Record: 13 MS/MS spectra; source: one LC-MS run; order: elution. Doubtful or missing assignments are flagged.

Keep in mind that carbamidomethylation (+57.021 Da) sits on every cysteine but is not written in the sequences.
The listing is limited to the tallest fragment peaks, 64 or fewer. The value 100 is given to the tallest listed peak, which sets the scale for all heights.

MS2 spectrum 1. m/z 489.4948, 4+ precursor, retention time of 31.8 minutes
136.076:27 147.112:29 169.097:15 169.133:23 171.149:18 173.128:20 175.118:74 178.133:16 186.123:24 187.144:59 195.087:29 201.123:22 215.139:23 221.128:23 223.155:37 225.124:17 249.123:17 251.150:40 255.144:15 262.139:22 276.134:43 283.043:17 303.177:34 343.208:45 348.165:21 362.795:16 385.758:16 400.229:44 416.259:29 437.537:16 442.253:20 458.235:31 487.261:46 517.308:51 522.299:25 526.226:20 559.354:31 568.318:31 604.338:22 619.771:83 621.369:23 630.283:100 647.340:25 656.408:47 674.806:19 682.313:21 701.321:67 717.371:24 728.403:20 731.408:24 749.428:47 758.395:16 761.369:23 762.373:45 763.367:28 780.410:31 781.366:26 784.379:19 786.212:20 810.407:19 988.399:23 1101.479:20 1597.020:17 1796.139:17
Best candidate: HLDSSSNERPDISTIQR, probable
Share of listed intensity explained: 20%
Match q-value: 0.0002
Interpreted peaks:
619.771	b11++
175.118	y1
517.308	y4
251.150	b2
223.155	a2
303.177	y2
416.259	y3
604.338	y5
348.165	b3-H2O

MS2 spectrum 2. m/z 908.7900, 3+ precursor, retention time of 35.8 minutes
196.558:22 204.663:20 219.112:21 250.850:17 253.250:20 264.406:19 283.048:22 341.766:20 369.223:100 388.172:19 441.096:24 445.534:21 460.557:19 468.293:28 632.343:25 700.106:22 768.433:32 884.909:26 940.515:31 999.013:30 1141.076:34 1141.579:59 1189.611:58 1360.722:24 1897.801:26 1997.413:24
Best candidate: TASSPPTSPRPGSASGSSTATASNVVPPR, possible
Interpreted peaks:
369.223	y3
1141.579	y24++ isotope
1189.611	y25++
1141.076	y24++
768.433	y7
940.515	y9
468.293	y4

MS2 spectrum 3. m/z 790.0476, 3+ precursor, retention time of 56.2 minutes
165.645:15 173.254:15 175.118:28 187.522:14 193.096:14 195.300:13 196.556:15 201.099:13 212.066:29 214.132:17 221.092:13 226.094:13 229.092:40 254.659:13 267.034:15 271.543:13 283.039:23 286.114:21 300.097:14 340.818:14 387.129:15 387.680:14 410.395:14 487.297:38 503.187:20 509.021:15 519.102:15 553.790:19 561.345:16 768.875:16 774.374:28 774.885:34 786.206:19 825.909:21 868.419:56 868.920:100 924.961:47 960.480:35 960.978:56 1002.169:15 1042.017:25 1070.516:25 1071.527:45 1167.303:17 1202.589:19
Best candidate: NNGYAISTPTNEQYRGDGIAAR, probable
Share of listed intensity explained: 54%
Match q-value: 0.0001
Interpreted peaks:
868.920	y16++ isotope
868.419	y16++
960.978	y18++ isotope
924.961	y17++
229.092	b2
487.297	y5
960.480	y18++
212.066	b2-NH3
774.374	y14++
175.118	y1
1042.017	y19++
1070.516	y20++
286.114	b3
503.187	b5-NH3
553.790	y10++
201.099	a2

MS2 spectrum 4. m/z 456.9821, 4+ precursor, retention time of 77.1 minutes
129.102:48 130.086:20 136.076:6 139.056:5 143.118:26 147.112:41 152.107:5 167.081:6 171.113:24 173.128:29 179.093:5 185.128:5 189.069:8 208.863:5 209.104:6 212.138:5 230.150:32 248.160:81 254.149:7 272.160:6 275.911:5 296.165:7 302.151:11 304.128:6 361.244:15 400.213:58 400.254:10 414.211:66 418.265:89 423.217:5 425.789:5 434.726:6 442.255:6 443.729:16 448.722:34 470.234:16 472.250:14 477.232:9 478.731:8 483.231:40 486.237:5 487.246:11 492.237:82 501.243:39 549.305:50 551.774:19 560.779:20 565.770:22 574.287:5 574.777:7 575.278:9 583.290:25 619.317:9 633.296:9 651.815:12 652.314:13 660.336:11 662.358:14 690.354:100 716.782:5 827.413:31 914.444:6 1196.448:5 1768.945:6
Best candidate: SIRDFAHSSFQMGLTK, confident
Share of listed intensity explained: 72%
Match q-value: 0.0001
Interpreted peaks:
690.354	b6
418.265	y4
492.237	b9-H2O++
248.160	y2
414.211	b7++
549.305	y5
129.102	y1-H2O
147.112	y1
501.243	b9++
448.722	b8-H2O++
230.150	y2-H2O
827.413	b7
173.128	a2
143.118	int. GL-CO
171.113	int. GL
565.770	b10-H2O++
130.086	y1-NH3
361.244	y3
472.250	b4
662.358	a6
302.151	int. MGL
660.336	y6-NH3
400.254	y4-H2O
619.317	b5
575.278	b10++ isotope
189.069	int. MG
254.149	int. GLT-H2O
574.777	b10++
914.444	b8
272.160	int. GLT
209.104	int. AH

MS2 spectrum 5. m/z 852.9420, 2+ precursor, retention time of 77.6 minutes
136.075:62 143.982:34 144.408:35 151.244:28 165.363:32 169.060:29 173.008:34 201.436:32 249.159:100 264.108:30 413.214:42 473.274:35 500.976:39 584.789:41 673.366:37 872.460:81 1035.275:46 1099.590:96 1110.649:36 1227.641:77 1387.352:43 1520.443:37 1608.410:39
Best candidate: YLNSGAGGLGAAFIHEK, probable
Share of listed intensity explained: 46%
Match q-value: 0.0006
Interpreted peaks:
249.159	a2
1099.590	y11
872.460	y8
1227.641	y13
136.075	Imm-Y
413.214	y3
673.366	y5

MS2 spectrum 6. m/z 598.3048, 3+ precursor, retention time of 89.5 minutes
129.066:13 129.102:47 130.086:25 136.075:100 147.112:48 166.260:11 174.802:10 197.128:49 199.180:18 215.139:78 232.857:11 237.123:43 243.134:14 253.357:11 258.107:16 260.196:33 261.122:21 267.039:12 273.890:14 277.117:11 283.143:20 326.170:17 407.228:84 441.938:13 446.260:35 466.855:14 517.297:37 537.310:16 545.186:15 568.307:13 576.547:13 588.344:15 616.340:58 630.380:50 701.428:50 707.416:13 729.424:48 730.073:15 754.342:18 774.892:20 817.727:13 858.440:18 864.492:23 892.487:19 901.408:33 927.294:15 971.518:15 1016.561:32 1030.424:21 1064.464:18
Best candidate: RISATSIYFESMPYK, probable
Share of listed intensity explained: 45%
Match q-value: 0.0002
Interpreted peaks:
136.075	Imm-Y
407.228	y3
616.340	b6
701.428	a7
729.424	b7
147.112	y1
129.102	y1-H2O
901.408	y7
130.086	y1-NH3
864.492	a8
261.122	y4-NH3++
892.487	b8
754.342	y6
1064.464	y8
588.344	a6

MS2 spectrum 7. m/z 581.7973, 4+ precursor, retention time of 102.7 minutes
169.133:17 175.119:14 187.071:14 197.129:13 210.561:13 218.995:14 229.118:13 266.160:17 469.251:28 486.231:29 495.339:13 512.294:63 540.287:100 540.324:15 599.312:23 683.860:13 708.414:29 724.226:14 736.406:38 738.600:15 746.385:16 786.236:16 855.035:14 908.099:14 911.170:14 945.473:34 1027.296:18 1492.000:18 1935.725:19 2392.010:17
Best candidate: RTGPGAPVLDSADAAAQFIDSHK, probable
Share of listed intensity explained: 56%
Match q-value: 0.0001
Interpreted peaks:
540.287	b6
512.294	a6
736.406	b8
945.473	y8
708.414	a8
486.231	y4
469.251	b5
599.312	y5
266.160	y2-H2O
746.385	y6

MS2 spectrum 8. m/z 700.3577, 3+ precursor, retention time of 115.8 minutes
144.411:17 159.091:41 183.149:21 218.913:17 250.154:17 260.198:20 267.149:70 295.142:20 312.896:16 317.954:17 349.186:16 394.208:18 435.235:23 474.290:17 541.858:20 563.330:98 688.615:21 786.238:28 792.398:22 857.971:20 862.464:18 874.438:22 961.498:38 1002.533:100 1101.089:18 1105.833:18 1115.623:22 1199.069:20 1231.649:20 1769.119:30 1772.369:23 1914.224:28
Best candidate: FFGPGTVYDLPLNDPYRK, probable
Share of listed intensity explained: 39%
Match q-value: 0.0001
Interpreted peaks:
1002.533	y8
563.330	y4
267.149	a2
792.398	y6
1115.623	y9
874.438	y15++
295.142	b2

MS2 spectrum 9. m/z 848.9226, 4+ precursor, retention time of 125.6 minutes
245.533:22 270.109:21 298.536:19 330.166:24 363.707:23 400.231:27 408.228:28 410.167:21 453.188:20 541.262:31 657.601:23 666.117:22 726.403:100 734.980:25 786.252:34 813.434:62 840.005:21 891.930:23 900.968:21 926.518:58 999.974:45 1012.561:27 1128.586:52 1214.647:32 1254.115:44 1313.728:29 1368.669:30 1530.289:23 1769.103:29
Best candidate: ASASELVIDPQALVHDSQTSSQSDLSPGHLFR, possible
Interpreted peaks:
726.403	y6
813.434	y7
926.518	y8
1128.586	y10
999.974	y18++
1254.115	y23++
541.262	b6-H2O
330.166	int. SEL
363.707	y6++

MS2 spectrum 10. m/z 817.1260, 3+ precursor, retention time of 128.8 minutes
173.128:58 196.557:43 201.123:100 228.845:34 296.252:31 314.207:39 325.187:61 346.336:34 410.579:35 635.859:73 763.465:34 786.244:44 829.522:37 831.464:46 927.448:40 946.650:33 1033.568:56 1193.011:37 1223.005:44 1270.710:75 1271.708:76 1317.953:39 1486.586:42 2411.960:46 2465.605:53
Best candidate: SLLAPLNLEIDPTIQAVRTQEK, possible
Interpreted peaks:
201.123	b2
1271.708	y11 isotope
1270.710	y11
635.859	y11++
325.187	int. PLN
173.128	a2
831.464	y7
314.207	b3

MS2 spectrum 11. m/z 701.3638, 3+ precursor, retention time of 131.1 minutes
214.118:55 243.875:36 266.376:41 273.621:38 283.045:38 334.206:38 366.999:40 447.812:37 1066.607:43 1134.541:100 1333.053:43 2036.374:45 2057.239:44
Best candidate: NVITADIQIPDYDVEAGLR, possible
Interpreted peaks:
1134.541	y10
214.118	b2

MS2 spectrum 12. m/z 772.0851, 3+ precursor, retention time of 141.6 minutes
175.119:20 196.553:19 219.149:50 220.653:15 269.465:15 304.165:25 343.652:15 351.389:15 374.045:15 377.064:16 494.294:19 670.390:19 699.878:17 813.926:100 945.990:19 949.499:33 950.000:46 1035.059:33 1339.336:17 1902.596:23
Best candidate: FVGLGTLPMQAPDLAVLEMRR, probable
Share of listed intensity explained: 62%
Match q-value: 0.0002
Interpreted peaks:
813.926	y14++
219.149	a2
950.000	y17++ isotope
949.499	y17++
304.165	b3
175.119	y1
494.294	y8++
670.390	b7-H2O
699.878	y12++

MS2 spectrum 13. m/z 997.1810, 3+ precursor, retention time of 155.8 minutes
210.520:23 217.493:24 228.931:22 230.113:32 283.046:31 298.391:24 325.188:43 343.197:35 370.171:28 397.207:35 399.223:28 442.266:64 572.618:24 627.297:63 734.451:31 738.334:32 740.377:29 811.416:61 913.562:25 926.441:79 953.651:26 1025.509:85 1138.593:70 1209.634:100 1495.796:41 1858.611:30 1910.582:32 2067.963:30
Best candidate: AASLVTDSSSTFLSQATLALVDAITEYSK, probable
Share of listed intensity explained: 63%
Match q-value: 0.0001
Interpreted peaks:
1209.634	y11
1025.509	y9
926.441	y8
1138.593	y10
442.266	b5
627.297	y5
811.416	y7
325.188	b4-H2O
343.197	b4
397.207	y3
230.113	b3
740.377	y6
399.223	int. ALVD

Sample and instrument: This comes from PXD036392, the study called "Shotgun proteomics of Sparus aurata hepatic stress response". The sample comes from Sparus aurata. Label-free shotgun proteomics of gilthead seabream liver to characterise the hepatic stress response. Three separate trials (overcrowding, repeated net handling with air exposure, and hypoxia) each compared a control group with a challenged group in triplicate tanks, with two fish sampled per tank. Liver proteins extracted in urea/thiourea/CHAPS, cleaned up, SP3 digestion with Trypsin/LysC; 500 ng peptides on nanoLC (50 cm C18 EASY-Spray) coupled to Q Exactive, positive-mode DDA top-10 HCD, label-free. The sample: material: liver; trial: overcrowding; time: 54 days. Proteins were subjected to digestion with trypsin. Measured on Q Exactive.